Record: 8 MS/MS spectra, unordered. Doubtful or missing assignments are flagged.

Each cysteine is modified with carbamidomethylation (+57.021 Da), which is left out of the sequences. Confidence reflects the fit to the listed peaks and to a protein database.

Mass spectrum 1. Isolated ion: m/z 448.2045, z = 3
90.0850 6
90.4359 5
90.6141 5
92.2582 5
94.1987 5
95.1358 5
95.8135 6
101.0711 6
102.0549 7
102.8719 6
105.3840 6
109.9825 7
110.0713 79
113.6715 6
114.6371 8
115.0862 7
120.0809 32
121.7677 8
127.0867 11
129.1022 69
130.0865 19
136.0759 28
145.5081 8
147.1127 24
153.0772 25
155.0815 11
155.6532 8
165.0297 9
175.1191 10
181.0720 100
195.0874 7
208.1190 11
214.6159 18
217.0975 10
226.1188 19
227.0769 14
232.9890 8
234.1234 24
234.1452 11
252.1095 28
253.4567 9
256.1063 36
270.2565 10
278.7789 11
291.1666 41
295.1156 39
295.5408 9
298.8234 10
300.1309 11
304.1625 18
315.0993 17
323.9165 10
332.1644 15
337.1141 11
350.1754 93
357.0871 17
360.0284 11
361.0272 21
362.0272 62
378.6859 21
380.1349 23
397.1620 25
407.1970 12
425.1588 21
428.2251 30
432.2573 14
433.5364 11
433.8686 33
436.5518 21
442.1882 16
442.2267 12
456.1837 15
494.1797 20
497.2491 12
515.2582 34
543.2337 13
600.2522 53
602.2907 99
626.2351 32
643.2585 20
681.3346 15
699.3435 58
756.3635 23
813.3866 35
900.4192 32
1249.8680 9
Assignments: none made
Likeliest peptide: not identified
Observed mass: 1341.592 Da

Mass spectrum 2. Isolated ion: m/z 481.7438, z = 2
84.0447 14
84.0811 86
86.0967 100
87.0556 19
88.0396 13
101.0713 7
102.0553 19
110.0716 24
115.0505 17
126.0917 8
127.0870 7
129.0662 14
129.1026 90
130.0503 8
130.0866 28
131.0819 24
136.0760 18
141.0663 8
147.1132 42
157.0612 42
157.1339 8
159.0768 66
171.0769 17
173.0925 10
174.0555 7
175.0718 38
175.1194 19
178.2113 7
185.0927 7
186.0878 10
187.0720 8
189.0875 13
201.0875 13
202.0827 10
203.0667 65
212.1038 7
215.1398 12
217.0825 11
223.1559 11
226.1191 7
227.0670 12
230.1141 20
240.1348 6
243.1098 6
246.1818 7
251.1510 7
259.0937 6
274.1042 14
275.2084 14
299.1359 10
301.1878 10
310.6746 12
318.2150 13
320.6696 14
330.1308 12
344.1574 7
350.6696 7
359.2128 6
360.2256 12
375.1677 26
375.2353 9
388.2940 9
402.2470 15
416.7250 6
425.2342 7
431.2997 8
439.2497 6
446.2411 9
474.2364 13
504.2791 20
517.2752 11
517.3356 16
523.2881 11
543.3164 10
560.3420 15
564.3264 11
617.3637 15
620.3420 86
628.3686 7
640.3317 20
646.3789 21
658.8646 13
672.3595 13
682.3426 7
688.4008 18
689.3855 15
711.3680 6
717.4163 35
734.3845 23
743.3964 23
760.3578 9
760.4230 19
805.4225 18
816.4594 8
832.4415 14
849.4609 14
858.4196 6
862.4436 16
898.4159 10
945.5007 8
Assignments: 147.11 [y1], 275.21 [y2], 388.29 [y3], 517.34 [y4], 646.38 [y5], 717.42 [y6], 359.21 [y6^2], 832.44 [y7], 416.73 [y7^2], 130.05 [b1], 129.10 [y1-H2O], 130.09 [y1-NH3], 628.37 [y5-H2O], 227.07 [b2-H2O], 102.06 [a1], 217.08 [a2], 84.04 [E-H2O immonium], 84.08 [K-NH3 immonium], 86.10 [L/I immonium], 88.04 [D immonium]
Likeliest peptide: [Acetyl]-SDAEELKK picked at isotope +1
ID confidence: high
Other possibilities: -
Mods: acetylation on the N-terminus
Chemical formula: C40H68N10O17
Matched intensity: 31%
Bonds covered: 7 of 7
Observed mass: 961.473 Da (M+1 peak)

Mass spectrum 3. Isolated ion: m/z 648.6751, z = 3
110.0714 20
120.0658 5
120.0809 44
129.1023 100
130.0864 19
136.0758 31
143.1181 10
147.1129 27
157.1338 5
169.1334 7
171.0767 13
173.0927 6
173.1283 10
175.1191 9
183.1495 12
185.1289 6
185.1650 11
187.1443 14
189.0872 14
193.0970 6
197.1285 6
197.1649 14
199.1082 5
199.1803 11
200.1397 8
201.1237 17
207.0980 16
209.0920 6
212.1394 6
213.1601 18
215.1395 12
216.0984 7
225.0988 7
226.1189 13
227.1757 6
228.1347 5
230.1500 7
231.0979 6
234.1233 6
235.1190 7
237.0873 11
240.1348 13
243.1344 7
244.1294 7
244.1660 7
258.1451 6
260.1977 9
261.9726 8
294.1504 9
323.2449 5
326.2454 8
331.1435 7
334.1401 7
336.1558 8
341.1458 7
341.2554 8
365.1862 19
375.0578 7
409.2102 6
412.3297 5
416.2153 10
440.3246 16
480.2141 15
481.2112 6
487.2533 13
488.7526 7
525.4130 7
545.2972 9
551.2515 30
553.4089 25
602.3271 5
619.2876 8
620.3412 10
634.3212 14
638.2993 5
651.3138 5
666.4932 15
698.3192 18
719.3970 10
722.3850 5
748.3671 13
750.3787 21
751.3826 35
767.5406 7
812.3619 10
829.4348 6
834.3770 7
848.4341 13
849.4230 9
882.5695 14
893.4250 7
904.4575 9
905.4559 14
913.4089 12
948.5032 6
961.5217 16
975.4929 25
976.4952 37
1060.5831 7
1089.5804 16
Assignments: 147.11 [y1], 294.15 [y2], 365.19 [y3], 480.21 [y4], 551.25 [y5], 698.32 [y6], 812.36 [y7], 913.41 [y8], 341.26 [b3], 440.32 [b4], 553.41 [b5], 666.49 [b6], 767.54 [b7], 882.57 [b8], 129.10 [y1-H2O], 130.09 [y1-NH3], 230.15 [y2-CH4SO], 416.22 [y4-CH4SO], 487.25 [y5-CH4SO], 634.32 [y6-CH4SO], 748.37 [y7-CH4SO], 849.42 [y8-CH4SO], 323.24 [b3-H2O], 412.33 [a4], 525.41 [a5], 326.25 [internal-LVL], 334.14 [internal-FAD], 120.08 [F immonium], 481.21 [y4+i]
Likeliest peptide: KVLVLLTDM[Oxidation]TNFADAM[Oxidation]K picked at isotope +2
ID confidence: very high
Other possibilities: -
Mods: oxidation on M9 and oxidation on M16
Chemical formula: C85H144N20O27S2
Matched intensity: 40%
Bonds covered: 14 of 16
Observed mass: 1943.003 Da (M+2 peak)

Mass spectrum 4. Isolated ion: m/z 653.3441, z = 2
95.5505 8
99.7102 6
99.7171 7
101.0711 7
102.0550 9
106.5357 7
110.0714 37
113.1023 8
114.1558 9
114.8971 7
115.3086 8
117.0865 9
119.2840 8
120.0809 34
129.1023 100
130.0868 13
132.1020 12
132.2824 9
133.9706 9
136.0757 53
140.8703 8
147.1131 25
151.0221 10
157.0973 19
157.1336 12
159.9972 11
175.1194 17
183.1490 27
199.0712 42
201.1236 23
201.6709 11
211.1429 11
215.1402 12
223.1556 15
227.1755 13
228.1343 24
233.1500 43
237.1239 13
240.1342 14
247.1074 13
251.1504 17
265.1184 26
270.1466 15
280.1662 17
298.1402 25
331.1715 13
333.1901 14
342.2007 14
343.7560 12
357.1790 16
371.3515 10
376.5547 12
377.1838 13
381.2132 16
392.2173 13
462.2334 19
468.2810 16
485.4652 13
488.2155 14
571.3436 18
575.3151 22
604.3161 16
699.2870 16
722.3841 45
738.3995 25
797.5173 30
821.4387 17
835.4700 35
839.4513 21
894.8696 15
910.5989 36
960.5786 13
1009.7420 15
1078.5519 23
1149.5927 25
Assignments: 175.12 [y1], 333.19 [y3], 462.23 [y4], 575.32 [y5], 722.38 [y6], 835.47 [y7], 1078.55 [y9], 1149.59 [y10], 102.06 [E immonium], 120.08 [F immonium]
Likeliest peptide: [Acetyl]-LANELFLESAR picked at isotope +1
ID confidence: high
Other possibilities: -
Mods: acetylation on the N-terminus
Chemical formula: C58H93N15O19
Matched intensity: 18%
Bonds covered: 8 of 10
Observed mass: 1304.674 Da (M+1 peak)

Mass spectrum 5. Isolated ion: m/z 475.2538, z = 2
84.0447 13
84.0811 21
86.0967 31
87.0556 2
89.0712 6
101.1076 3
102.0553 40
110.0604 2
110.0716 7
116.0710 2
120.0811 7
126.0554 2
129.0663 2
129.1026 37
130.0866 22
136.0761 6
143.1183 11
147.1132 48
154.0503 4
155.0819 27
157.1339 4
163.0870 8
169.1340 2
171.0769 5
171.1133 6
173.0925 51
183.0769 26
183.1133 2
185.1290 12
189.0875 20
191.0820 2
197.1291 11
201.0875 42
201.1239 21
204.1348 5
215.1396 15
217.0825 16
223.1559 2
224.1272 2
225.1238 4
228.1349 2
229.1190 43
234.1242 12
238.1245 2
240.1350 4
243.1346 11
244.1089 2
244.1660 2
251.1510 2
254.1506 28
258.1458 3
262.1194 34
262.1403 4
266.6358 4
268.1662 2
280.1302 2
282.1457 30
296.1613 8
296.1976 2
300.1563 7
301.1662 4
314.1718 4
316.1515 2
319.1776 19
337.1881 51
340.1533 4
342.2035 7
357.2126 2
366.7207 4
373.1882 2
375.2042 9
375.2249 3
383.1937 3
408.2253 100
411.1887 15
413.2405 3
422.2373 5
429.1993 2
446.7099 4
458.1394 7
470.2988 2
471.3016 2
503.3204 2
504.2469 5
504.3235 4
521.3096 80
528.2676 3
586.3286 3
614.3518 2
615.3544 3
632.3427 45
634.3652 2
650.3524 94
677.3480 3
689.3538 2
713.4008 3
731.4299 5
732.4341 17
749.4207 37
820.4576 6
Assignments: 147.11 [y1], 408.23 [y3], 521.31 [y4], 650.35 [y5], 171.11 [b1], 300.16 [b2], 429.20 [b3], 129.10 [y1-H2O], 130.09 [y1-NH3], 632.34 [y5-H2O], 282.15 [b2-H2O], 411.19 [b3-H2O], 143.12 [a1], 375.20 [internal-INF], 504.25 [internal-EINF], 84.04 [E-H2O immonium], 84.08 [K-NH3 immonium], 86.10 [L/I immonium], 87.06 [N immonium], 101.11 [K immonium], 102.06 [E immonium], 120.08 [F immonium]
Likeliest peptide: [Acetyl]-KEEINFK
ID confidence: very high
Other possibilities: -
Mods: acetylation on the N-terminus
Chemical formula: C43H68N10O14
Matched intensity: 47%
Bonds covered: 5 of 6
Observed mass: 948.493 Da

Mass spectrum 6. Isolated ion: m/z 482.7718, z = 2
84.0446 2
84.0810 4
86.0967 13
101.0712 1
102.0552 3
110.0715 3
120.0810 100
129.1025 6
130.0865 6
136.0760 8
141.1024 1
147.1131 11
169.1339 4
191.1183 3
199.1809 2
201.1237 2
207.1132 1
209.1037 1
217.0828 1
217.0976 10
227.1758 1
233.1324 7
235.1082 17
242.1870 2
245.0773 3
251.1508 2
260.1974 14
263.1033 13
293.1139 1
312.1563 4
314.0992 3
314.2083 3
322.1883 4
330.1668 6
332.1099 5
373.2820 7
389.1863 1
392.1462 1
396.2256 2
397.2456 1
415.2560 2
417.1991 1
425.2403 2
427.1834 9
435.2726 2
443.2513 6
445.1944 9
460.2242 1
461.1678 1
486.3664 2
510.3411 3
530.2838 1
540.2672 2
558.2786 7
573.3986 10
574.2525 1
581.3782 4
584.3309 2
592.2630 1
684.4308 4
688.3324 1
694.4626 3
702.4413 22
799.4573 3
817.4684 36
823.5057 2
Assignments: 147.11 [y1], 260.20 [y2], 373.28 [y3], 486.37 [y4], 573.40 [y5], 702.44 [y6], 817.47 [y7], 263.10 [b2], 392.15 [b3], 592.26 [b5], 129.10 [y1-H2O], 130.09 [y1-NH3], 242.19 [y2-H2O], 684.43 [y6-H2O], 799.46 [y7-H2O], 461.17 [b4-H2O], 574.25 [b5-H2O], 235.11 [a2], 199.18 [internal-LI-CO], 201.12 [internal-SL], 217.08 [internal-ES], 227.18 [internal-LI], 245.08 [internal-N[Deamidated]E], 312.16 [internal-ESL-H2O], 314.10 [internal-N[Deamidated]ES-H2O], 314.21 [internal-SLI], 330.17 [internal-ESL], 332.11 [internal-N[Deamidated]ES], 443.25 [internal-ESLI], 445.19 [internal-N[Deamidated]ESL], 84.04 [E-H2O immonium], 84.08 [K-NH3 immonium], 86.10 [L/I immonium], 102.06 [E immonium], 120.08 [F immonium]
Likeliest peptide: FN[Deamidated]ESLIIK
ID confidence: very high
Other possibilities: -
Mods: deamidation on N2
Chemical formula: C45H73N9O14
Matched intensity: 78%
Bonds covered: 7 of 7
Observed mass: 963.529 Da

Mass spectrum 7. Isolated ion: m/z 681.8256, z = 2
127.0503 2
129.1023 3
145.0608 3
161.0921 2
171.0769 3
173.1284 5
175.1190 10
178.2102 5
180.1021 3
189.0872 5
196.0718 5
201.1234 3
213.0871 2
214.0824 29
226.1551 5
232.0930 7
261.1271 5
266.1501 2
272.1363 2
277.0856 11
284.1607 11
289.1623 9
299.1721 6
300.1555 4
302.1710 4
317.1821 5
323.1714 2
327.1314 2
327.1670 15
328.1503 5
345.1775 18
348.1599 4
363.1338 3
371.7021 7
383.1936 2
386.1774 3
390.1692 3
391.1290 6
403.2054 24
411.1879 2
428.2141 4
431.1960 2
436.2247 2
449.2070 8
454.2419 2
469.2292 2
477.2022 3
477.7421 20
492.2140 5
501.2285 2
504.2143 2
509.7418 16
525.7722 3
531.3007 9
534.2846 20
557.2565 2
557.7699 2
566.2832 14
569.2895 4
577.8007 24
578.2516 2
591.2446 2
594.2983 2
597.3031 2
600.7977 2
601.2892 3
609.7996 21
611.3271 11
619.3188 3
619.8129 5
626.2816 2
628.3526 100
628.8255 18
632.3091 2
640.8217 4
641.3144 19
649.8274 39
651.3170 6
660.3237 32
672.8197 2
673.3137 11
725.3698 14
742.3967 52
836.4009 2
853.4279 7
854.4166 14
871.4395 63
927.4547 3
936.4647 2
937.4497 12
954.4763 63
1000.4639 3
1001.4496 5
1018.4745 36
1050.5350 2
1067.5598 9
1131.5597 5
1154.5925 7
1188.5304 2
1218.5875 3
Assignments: 175.12 [y1], 289.16 [y2], 403.21 [y3], 531.30 [y4], 628.35 [y5], 742.40 [y6], 371.70 [y6^2], 871.44 [y7], 436.22 [y7^2], 1018.47 [y8], 509.74 [y8^2], 1131.56 [y9], 566.28 [y9^2], 1218.59 [y10], 609.80 [y10^2], 272.14 [y2-NH3], 386.18 [y3-NH3], 611.33 [y5-NH3], 725.37 [y6-NH3], 853.43 [y7-H2O], 854.42 [y7-NH3], 954.48 [y8-CH4SO], 1000.46 [y8-H2O], 1001.45 [y8-NH3], 477.74 [y8-CH4SO^2], 501.23 [y8-NH3^2], 1067.56 [y9-CH4SO], 534.28 [y9-CH4SO^2], 557.77 [y9-NH3^2], 1154.59 [y10-CH4SO], 577.80 [y10-CH4SO^2], 600.80 [y10-H2O^2], 601.29 [y10-NH3^2], 213.09 [b2-H2O], 672.82 [parent-NH3^2], 173.13 [internal-SL-CO], 201.12 [internal-SL], 226.16 [internal-PK], 261.13 [internal-LM[Oxidation]], 277.09 [internal-M[Oxidation]E], 348.16 [internal-SLM[Oxidation]], 390.17 [internal-LM[Oxidation]E], 391.13 [internal-M[Oxidation]EN], 454.24 [internal-NPKN], 477.20 [internal-SLM[Oxidation]E], 504.21 [internal-LM[Oxidation]EN], 673.31 [parent-NH3^2+i]
Likeliest peptide: [Acetyl]-TSLM[Oxidation]ENPKNNR picked at isotope +1
ID confidence: high
Other possibilities: -
Mods: acetylation on the N-terminus and oxidation on M4
Chemical formula: C54H92N18O21S
Matched intensity: 65%
Bonds covered: 10 of 10
Observed mass: 1361.637 Da (M+1 peak)

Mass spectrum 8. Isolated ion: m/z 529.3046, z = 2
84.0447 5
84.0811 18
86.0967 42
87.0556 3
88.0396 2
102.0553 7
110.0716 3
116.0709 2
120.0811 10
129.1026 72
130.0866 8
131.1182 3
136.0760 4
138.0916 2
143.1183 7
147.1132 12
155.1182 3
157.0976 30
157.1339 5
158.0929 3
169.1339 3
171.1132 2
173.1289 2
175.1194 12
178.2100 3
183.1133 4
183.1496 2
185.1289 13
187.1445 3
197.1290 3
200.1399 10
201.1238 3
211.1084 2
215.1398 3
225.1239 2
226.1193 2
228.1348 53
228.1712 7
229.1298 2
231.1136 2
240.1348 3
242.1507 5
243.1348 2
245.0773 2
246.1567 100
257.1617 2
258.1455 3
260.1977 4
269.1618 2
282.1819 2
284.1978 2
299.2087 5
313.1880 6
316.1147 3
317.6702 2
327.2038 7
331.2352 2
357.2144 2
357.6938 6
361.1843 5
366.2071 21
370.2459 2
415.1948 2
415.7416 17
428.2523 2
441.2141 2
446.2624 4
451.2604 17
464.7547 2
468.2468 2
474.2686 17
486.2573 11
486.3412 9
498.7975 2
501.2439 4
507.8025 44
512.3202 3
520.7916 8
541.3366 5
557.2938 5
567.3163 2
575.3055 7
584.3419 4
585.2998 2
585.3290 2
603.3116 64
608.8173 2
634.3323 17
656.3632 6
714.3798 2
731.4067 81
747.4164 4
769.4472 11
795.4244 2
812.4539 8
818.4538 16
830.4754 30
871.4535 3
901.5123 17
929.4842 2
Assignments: 175.12 [y1], 246.16 [y2], 361.18 [y3], 474.27 [y4], 603.31 [y5], 731.41 [y6], 366.21 [y6^2], 830.48 [y7], 415.74 [y7^2], 901.51 [y8], 451.26 [y8^2], 158.09 [y1-NH3], 229.13 [y2-NH3], 585.30 [y5-H2O], 714.38 [y6-NH3], 357.69 [y6-NH3^2], 143.12 [internal-AV-CO], 171.11 [internal-AV], 215.14 [internal-EL-CO], 225.12 [internal-EL-H2O], 228.17 [internal-VK], 240.13 [internal-KE-H2O], 243.13 [internal-EL], 258.15 [internal-KE], 299.21 [internal-AVK], 357.21 [internal-VKE], 428.25 [internal-AVKE], 486.26 [internal-KELD], 84.04 [E-H2O immonium], 84.08 [K-NH3 immonium], 86.10 [L/I immonium], 88.04 [D immonium], 102.06 [E immonium]
Likeliest peptide: [Acetyl]-LAVKELDAR picked at isotope +1
ID confidence: high
Other possibilities: -
Mods: acetylation on the N-terminus
Chemical formula: C46H81N13O15
Matched intensity: 52%
Bonds covered: 8 of 8
Observed mass: 1056.595 Da (M+1 peak)

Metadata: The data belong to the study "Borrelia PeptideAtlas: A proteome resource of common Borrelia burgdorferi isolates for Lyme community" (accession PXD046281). The sample was taken from Borreliella burgdorferi. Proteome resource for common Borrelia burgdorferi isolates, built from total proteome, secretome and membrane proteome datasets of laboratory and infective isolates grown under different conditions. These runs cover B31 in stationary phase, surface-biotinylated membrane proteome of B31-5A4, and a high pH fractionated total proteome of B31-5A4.